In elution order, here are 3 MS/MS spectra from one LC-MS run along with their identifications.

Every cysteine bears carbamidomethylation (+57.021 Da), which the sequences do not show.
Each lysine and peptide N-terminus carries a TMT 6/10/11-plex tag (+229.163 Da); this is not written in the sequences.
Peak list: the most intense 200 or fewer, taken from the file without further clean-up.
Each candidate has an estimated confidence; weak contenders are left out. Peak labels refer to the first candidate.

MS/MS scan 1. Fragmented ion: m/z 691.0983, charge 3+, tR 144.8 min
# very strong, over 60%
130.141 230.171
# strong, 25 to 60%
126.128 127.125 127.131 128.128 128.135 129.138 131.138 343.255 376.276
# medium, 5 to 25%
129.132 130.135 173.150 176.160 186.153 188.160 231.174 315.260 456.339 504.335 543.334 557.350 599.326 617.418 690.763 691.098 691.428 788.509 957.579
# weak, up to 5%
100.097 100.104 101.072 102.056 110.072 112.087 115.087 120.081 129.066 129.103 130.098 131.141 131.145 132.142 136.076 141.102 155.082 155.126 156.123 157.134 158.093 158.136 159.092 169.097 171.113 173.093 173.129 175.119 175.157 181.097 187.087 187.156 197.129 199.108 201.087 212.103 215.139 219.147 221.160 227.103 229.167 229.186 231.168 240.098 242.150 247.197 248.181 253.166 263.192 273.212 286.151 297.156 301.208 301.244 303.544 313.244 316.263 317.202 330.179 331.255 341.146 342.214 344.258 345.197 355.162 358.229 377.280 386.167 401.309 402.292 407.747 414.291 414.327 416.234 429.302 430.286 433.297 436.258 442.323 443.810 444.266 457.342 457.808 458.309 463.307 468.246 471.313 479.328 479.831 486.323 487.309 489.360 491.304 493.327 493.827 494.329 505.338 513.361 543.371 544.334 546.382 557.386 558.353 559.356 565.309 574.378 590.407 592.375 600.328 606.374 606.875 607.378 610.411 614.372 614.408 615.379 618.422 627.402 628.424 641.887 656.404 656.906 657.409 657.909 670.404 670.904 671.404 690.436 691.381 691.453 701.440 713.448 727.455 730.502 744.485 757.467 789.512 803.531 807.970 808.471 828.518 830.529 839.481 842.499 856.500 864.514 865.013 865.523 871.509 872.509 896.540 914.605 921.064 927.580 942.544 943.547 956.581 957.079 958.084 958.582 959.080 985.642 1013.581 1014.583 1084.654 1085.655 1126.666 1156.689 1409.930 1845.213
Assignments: 376.276 -> y1, 489.360 -> y2, 590.407 -> y3, 788.509 -> y5, 657.409 -> y11++, 807.970 -> y14++, 864.514 -> y15++, 343.255 -> b1, 456.339 -> b2, 557.386 -> b3, 628.424 -> b4, 757.467 -> b5, 871.509 -> b7, 942.544 -> b8, 1013.581 -> b9, 1126.666 -> b10, 641.887 -> b11++, 927.580 -> y6-NH3, 610.411 -> b4-H2O, 315.260 -> a1, 690.763 -> precursor+++, 102.056 -> immonium E, 112.087 -> immonium R-NH3, 230.171 -> cleaved tag, 126.128 -> reporter ion, 127.125 -> reporter ion, 127.131 -> reporter ion, 128.128 -> reporter ion, 128.135 -> reporter ion, 129.132 -> reporter ion, 129.138 -> reporter ion, 130.135 -> reporter ion, 130.141 -> reporter ion, 131.138 -> reporter ion, 131.141 -> reporter ion, 131.145 -> reporter ion, 132.142 -> reporter ion M+1, 231.174 -> cleaved tag M+1, 316.263 -> a1 M+1, 344.258 -> b1 M+1, 377.280 -> y1 M+1, 457.342 -> b2 M+1, 657.909 -> y11++ M+1, 691.098 -> precursor+++ M+1, 691.428 -> precursor+++ M+2, 789.512 -> y5 M+1, 808.471 -> y14++ M+1, 865.013 -> y15++ M+1, 872.509 -> b7 M+1, 943.547 -> b8 M+1, 1014.583 -> b9 M+1
Sequences that fit:
- LLTAEGGAAIRPTTIK isolated at M+1 (prob. 99%)

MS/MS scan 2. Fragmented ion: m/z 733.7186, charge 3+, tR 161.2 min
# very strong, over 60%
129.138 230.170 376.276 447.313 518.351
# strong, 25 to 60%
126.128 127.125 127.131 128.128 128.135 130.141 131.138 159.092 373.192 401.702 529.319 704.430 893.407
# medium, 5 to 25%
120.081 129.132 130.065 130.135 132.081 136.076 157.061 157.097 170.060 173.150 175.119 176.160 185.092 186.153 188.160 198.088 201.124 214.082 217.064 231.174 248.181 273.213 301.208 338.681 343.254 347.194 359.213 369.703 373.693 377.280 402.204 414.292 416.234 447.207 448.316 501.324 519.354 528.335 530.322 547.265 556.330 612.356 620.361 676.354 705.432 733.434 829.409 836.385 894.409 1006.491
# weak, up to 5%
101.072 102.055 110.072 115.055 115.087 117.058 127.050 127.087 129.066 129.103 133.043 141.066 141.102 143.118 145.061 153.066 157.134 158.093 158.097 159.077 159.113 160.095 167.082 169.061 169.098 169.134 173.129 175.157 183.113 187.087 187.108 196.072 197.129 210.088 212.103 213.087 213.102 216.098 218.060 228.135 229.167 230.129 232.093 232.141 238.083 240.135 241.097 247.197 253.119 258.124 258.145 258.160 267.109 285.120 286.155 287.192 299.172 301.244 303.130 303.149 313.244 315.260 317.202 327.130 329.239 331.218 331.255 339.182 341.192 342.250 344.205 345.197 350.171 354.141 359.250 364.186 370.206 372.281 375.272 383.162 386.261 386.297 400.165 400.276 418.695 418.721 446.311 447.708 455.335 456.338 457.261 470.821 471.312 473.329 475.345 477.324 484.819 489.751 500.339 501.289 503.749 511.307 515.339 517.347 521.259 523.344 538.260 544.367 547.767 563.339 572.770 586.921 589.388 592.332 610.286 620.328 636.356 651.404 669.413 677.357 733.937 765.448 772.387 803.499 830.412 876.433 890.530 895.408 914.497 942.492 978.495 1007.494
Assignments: 376.276 -> y1, 447.313 -> y2, 518.351 -> y3, 704.430 -> y4, 803.499 -> y5, 890.530 -> y6, 359.213 -> b1, 416.234 -> b2, 529.319 -> b3, 676.354 -> b4, 836.385 -> b5, 893.407 -> b6, 1006.491 -> b7, 359.250 -> y1-NH3, 500.339 -> y3-H2O, 344.205 -> y4-NH3++, 501.289 -> y8-NH3++, 511.307 -> b3-H2O, 612.356 -> b4-CH4SO, 772.387 -> b5-CH4SO, 829.409 -> b6-CH4SO, 942.492 -> b7-CH4SO, 331.218 -> a1, 501.324 -> a3, 978.495 -> a7, 101.072 -> internal GA-CO, 127.050 -> internal SG-H2O, 129.066 -> internal GA, 141.066 -> internal AS-H2O, 145.061 -> internal SG, 159.077 -> internal AS, 159.113 -> internal SV-CO, 169.098 -> internal SV-H2O, 173.129 -> internal IS-CO, 183.113 -> internal IS-H2O, 187.108 -> internal SV, 198.088 -> internal SGA-H2O, 201.124 -> internal IS, 214.082 -> internal SSG-H2O, 216.098 -> internal SGA, 218.060 -> internal CG, 230.129 -> internal WA-CO, 232.093 -> internal SSG, 240.135 -> internal GIS-H2O, 258.124 -> internal WA, 258.145 -> internal GIS, 258.160 -> internal VW-CO, 286.155 -> internal VW, 303.130 -> internal SSGA, 102.055 -> immonium E, 133.043 -> immonium C(cam), 159.092 -> immonium W, 230.170 -> cleaved tag, 126.128 -> reporter ion, 127.125 -> reporter ion, 127.131 -> reporter ion, 128.128 -> reporter ion, 128.135 -> reporter ion, 129.132 -> reporter ion, 129.138 -> reporter ion, 130.135 -> reporter ion, 130.141 -> reporter ion, 131.138 -> reporter ion, 160.095 -> immonium W M+1, 231.174 -> cleaved tag M+1, 377.280 -> y1 M+1, 448.316 -> y2 M+1, 519.354 -> y3 M+1, 530.322 -> b3 M+1, 677.357 -> b4 M+1, 705.432 -> y4 M+1, 830.412 -> b6-CH4SO M+1, 894.409 -> b6 M+1, 895.408 -> b6 M+2, 1007.494 -> b7 M+1
Sequences that fit:
- EGLM[+15.9949]CGISSGASVWAAK isolated at M+1 (prob. 99%)

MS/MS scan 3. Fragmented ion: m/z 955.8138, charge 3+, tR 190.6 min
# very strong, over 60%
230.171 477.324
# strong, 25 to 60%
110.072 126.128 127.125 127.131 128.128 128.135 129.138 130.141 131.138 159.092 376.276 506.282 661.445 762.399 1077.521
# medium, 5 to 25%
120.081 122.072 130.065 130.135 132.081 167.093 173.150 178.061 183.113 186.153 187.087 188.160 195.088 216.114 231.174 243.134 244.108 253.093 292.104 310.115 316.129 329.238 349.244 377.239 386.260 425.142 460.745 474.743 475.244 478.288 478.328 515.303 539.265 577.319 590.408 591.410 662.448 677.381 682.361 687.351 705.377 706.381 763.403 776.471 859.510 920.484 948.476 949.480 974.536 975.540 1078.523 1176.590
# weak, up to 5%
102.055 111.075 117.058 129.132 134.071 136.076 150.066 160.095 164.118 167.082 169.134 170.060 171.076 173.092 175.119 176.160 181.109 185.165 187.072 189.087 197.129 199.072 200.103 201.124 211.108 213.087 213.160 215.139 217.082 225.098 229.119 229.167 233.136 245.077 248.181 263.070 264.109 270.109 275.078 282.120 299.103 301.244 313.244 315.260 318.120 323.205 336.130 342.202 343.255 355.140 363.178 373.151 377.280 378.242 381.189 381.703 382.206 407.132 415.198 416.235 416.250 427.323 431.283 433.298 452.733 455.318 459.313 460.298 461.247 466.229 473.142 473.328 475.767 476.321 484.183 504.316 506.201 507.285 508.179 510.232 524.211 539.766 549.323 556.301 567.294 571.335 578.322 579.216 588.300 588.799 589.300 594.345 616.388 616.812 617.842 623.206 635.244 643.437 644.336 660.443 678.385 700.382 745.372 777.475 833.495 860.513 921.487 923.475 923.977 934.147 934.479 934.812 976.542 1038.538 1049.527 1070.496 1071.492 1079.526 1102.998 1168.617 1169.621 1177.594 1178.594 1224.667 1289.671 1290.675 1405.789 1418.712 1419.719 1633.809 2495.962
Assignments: 376.276 -> y1, 477.324 -> y2, 590.408 -> y3, 661.445 -> y4, 776.471 -> y5, 1038.538 -> y7, 588.300 -> y8++, 616.812 -> y9++, 377.239 -> b1, 506.282 -> b2, 577.319 -> b3, 705.377 -> b4, 762.399 -> b5, 948.476 -> b6, 1077.521 -> b7, 1176.590 -> b8, 1289.671 -> b9, 1418.712 -> b10, 459.313 -> y2-H2O, 460.298 -> y2-NH3, 643.437 -> y4-H2O, 859.510 -> y6-CH4SO, 974.536 -> y7-CH4SO, 556.301 -> y8-CH4SO++, 1168.617 -> y9-CH4SO, 745.372 -> b5-NH3, 349.244 -> a1, 478.288 -> a2, 549.323 -> a3, 677.381 -> a4, 920.484 -> a6, 1049.527 -> a7, 934.147 -> precursor-CH4SO+++, 167.093 -> internal GH-CO, 185.165 -> internal VL-CO, 187.072 -> internal DA, 195.088 -> internal GH, 197.129 -> internal IT-H2O, 200.103 -> internal AQ, 201.124 -> internal EV-CO, 211.108 -> internal EV-H2O, 213.160 -> internal VL, 215.139 -> internal IT, 216.114 -> internal GW-CO, 225.098 -> internal HD-CO, 229.119 -> internal EV, 243.134 -> internal LE, 244.108 -> internal GW, 253.093 -> internal HD, 263.070 -> internal DM[+15.9949], 310.115 -> internal DGH, 316.129 -> internal WE, 342.202 -> internal EVL, 355.140 -> internal GWE-H2O, 373.151 -> internal GWE, 415.198 -> internal WEV, 425.142 -> internal DGHD, 102.055 -> immonium E, 110.072 -> immonium H, 120.081 -> immonium F, 159.092 -> immonium W, 230.171 -> cleaved tag, 126.128 -> reporter ion, 127.125 -> reporter ion, 127.131 -> reporter ion, 128.128 -> reporter ion, 128.135 -> reporter ion, 129.132 -> reporter ion, 129.138 -> reporter ion, 130.135 -> reporter ion, 130.141 -> reporter ion, 131.138 -> reporter ion, 111.075 -> immonium H M+1, 160.095 -> immonium W M+1, 231.174 -> cleaved tag M+1, 377.280 -> y1 M+1, 378.242 -> b1 M+1, 478.328 -> y2 M+1, 507.285 -> b2 M+1, 578.322 -> b3 M+1, 588.799 -> y8++ M+1, 589.300 -> y8++ M+2, 591.410 -> y3 M+1, 662.448 -> y4 M+1, 678.385 -> a4 M+1, 706.381 -> b4 M+1, 763.403 -> b5 M+1, 777.475 -> y5 M+1, 860.513 -> y6-CH4SO M+1, 921.487 -> a6 M+1, 934.479 -> precursor-CH4SO+++ M+1, 949.480 -> b6 M+1, 975.540 -> y7-CH4SO M+1, 976.542 -> y7-CH4SO M+2, 1078.523 -> b7 M+1, 1079.526 -> b7 M+2, 1169.621 -> y9-CH4SO M+1, 1177.594 -> b8 M+1, 1178.594 -> b8 M+2, 1290.675 -> b9 M+1, 1419.719 -> b10 M+1
Sequences that fit:
- FEAQGWEVLEVDGHDM[+15.9949]DAITK isolated at M+1 (prob. 98%)

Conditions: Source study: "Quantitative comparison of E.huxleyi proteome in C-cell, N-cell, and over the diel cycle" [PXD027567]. Taxon: Emiliania huxleyi. The protease here was trypsin. Instrument and fragmentation method: Q Exactive HF, HCD.